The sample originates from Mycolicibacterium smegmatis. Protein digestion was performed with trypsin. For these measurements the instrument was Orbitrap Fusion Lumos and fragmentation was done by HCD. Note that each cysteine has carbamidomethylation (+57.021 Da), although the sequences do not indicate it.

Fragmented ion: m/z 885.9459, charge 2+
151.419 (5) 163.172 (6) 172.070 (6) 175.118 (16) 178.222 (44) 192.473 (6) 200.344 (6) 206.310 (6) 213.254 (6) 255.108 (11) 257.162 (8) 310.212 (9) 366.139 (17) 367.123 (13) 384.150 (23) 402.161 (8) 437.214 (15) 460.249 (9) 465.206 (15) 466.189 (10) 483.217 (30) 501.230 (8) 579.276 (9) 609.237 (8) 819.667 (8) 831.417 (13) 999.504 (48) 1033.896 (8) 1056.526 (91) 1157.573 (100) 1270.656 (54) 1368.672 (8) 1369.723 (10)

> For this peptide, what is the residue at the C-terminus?
Arginine, symbol R.

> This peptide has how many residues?
Its length is 17 residues.

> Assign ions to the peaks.
175.118 y(1) +R, 460.249 y(4) +AVD, 831.417 y(7) +LEE, 999.504 y(9) +PA, 1056.526 y(10) +G, 1157.573 y(11) +T, 1270.656 y(12) +I, 1369.723 y(13) +V, 402.161 b(4), 501.230 b(5) +V, 384.150 b(4)-H2O, 483.217 b(5)-H2O, 172.070 int. NG

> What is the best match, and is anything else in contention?
ENGTVITGPALEEAVDR
Probability correct: 0.99

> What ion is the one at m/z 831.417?
m/z 831.417 is due to y(7), that is, the last 7 residues (LEEAVDR), charge 1+.